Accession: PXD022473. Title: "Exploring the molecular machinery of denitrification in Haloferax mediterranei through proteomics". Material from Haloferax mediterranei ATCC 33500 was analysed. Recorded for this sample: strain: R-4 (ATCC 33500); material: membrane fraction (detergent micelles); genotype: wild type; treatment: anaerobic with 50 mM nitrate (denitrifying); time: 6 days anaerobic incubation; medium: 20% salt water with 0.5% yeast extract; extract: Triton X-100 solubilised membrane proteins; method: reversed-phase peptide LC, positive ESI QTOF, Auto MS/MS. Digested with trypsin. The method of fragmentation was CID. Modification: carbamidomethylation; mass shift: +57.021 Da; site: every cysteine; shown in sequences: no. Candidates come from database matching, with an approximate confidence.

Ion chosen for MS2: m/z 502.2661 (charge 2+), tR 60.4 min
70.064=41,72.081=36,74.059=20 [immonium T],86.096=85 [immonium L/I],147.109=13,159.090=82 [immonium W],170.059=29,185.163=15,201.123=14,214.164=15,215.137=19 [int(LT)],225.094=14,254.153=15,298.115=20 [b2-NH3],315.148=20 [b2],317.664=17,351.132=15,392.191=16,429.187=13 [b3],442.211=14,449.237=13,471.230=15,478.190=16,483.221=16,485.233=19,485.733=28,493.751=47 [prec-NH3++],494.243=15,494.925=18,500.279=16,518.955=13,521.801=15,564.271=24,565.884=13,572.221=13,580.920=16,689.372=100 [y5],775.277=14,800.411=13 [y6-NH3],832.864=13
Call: WQNWLTR
Est. probability: 65%
Neutral mass: 1002.518 Da